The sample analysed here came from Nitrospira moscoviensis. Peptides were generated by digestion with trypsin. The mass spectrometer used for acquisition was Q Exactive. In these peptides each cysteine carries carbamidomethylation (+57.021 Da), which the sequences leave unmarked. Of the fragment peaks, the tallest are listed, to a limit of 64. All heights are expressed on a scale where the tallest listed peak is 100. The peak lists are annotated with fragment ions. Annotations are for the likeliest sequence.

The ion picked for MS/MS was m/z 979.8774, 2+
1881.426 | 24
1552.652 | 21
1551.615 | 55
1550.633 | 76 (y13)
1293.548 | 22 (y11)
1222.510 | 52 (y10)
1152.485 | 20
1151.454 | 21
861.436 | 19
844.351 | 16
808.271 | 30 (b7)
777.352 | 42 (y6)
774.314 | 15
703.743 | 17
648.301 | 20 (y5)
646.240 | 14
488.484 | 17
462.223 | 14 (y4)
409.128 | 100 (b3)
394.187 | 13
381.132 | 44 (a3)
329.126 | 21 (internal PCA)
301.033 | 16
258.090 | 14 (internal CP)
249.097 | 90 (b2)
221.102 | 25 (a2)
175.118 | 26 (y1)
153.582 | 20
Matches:
  (-17.03)-QHCPCAACVDEWTGER | 99%
Modifications: cyclisation to pyroglutamate on the N-terminus; Formula: C79H115N25O28S3; Mass error: -5.3 ppm; Bond coverage: 9 of 15; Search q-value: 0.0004; Organism: Nitrospira moscoviensis; Neutral mass: 1957.740 Da